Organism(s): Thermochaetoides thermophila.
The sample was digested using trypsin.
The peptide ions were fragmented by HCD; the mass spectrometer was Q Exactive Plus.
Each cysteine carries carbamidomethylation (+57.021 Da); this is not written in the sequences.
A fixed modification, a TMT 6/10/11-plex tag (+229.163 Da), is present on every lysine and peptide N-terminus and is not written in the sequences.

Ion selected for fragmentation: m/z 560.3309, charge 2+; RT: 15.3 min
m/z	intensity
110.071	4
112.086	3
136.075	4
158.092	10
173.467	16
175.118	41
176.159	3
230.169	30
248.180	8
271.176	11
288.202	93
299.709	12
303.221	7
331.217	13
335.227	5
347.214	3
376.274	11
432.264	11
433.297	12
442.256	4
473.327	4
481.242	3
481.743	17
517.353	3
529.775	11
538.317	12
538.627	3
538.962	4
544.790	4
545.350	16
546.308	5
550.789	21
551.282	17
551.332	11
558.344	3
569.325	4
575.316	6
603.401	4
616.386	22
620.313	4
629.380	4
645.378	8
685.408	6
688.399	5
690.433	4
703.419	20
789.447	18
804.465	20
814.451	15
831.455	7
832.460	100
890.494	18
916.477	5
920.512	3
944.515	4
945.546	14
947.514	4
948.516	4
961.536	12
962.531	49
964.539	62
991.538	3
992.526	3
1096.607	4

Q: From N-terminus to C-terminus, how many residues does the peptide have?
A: Residue count: 8.

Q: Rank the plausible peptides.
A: {"TTIASEIR": "99%"}

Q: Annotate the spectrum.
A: 832.460 is b6, 288.202 is y2, 175.118 is y1, 230.169 is cleaved tag, 616.386 is b4, 804.465 is a6, 703.419 is b5, 789.447 is y7, 545.350 is b3, 814.451 is b6-H2O, 945.546 is b7, 331.217 is b1, 271.176 is y2-NH3, 432.264 is b2, 551.332 is precursor-H2O^2, 158.092 is y1-NH3, 303.221 is a1, 575.316 is y5, 685.408 is b5-H2O, 688.399 is y6, 517.353 is a3, 112.086 is imm R-NH3

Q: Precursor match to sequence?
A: A theoretical m/z of 560.3322 puts the error at -2.3 ppm.

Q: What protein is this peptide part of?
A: DNA-directed RNA polymerase subunit (CTHT_0045300, G0S9C1, Chaetomium thermophilum), residues 1396 to 1403.

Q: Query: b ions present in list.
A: b1, b2, b3, b4, b5, b6 and b7.

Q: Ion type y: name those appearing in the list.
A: y1, y2, y5, y6 and y7.